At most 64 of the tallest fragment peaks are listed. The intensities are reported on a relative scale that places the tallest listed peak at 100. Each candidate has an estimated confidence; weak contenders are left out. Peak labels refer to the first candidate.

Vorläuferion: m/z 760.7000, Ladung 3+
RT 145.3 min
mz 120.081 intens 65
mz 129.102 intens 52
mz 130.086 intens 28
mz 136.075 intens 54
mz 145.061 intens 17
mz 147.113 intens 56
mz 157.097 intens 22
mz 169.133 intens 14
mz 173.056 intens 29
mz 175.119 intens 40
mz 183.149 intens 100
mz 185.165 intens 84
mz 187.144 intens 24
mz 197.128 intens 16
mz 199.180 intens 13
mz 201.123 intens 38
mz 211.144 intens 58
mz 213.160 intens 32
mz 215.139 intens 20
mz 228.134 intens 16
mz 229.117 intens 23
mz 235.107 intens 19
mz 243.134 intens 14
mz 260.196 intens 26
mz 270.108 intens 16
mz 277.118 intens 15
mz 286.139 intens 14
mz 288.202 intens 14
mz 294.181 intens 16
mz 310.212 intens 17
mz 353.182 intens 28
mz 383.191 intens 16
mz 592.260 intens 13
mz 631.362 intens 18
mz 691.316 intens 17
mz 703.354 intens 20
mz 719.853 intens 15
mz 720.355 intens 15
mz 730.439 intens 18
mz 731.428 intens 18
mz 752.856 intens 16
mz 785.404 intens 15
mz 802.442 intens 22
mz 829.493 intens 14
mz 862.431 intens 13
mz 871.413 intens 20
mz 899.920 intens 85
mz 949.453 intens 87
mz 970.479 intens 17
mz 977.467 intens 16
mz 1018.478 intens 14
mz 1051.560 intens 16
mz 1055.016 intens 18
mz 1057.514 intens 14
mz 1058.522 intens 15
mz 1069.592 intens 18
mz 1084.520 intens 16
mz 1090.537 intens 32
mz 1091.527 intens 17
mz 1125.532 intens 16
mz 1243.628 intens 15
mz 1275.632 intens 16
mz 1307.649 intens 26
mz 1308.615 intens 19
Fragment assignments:
mz,ion
147.11,y_1
260.20,y_2
187.14,y_3 2+
731.43,y_7
1275.63,y_12
719.85,y_13 2+
871.41,y_16 2+
899.92,y_17 2+
949.45,y_18 2+
703.35,y_20 3+
173.06,b_1
270.11,b_2
383.19,b_3
129.10,y_1-H2O
130.09,y_1-NH3
145.06,a_1
310.21,internal-PIV
136.08,immonium Y
720.36,y_13 2+ M+1
Proposed sequence: [Carbamyl]-EPIVGSTDYGKDEDSAEALLK
Estimated confidence: confident, 99%
Modifications: carbamylation on the N-terminus
Chemical formula: C97H154N24O39
Theoretical neutral mass: 2279.0805 Da
Precursor error: -1.0 ppm
Bond coverage: 11 of 20
Protein: Spectrin alpha chain, non-erythrocytic 1 (SPTAN1, Q13813)
Location: 910-930
Taxon: Homo sapiens
Measured neutral mass: 2279.078 Da

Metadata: The sample derives from Homo sapiens. The sample: run type: fraction series; strain: HEK293; material: cells; dose: 250 µg peptide; fraction: 01. The protease used was trypsin. Frag. method: HCD.